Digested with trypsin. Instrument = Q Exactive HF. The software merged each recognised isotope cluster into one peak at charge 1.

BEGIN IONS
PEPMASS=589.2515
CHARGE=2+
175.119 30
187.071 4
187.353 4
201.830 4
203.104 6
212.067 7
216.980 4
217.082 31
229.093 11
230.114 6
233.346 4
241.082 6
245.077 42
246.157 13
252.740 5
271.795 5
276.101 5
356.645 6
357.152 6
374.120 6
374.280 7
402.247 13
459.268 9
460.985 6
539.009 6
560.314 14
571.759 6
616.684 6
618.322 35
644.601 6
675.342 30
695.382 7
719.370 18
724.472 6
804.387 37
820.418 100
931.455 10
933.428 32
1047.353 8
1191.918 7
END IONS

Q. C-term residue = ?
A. Arginine (R).

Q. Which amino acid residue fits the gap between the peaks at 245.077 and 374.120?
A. They sit 129.043 apart, and that matches glutamate (E) (residue mass 129.043).

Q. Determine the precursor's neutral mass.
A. Applying (m/z − 1.00728) × 2 yields 1176.488 Da.

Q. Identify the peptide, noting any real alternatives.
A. DEEEDTNVAR
Match confidence: 99%

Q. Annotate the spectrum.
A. 175.119 -> y1; 246.157 -> y2; 459.268 -> y4; 560.314 -> y5; 675.342 -> y6; 804.387 -> y7; 933.428 -> y8; 245.077 -> b2; 374.120 -> b3; 217.082 -> a2

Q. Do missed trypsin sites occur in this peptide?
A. None were missed.